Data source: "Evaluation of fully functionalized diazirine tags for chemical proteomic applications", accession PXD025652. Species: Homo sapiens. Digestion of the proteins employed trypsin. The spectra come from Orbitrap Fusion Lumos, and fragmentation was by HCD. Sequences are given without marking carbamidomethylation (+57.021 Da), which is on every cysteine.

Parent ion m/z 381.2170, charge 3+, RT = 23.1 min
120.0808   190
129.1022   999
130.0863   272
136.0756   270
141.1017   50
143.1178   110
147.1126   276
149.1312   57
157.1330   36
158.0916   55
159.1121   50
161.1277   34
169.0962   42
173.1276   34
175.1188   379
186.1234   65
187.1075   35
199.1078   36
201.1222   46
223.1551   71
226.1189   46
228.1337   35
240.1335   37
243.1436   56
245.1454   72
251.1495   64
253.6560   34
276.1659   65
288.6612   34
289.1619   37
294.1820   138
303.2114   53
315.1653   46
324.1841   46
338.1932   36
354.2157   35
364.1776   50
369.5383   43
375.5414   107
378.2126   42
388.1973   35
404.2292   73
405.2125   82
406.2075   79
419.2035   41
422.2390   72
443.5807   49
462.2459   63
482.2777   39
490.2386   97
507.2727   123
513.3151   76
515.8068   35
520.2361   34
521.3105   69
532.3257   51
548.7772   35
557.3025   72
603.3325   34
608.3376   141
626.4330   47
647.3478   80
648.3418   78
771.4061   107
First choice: KGGKYSVQFK (near certain)
Mods: none | Theoretical neutral mass: 1140.6291 Da | Share of listed intensity explained: 57% | Cleavages seen: 9 of 9 | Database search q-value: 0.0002 | Source protein: Dolichyl-diphosphooligosaccharide--protein glycosyltransferase 48 kDa subunit (DDOST, P39656) | Measured neutral mass: 1140.629 Da
Peak annotations:
- 120.08: F immonium
- 129.10: y(1)-H2O
- 130.09: y(1)-NH3
- 136.08: Y immonium
- 147.11: y(1)
- 169.10: b(2)-NH3
- 186.12: b(2)
- 226.12: b(3)-NH3
- 243.14: b(3)
- 294.18: y(2)
- 315.17: internal SVQ
- 354.22: b(4)-NH3
- 375.54: p-NH3+++
- 404.23: y(3)-H2O
- 405.21: y(3)-NH3
- 406.21: internal GGKY
- 422.24: y(3)
- 507.27: y(9)++
- 521.31: y(4)
- 603.33: b(6)-H2O
- 608.34: y(5)
- 771.41: y(6)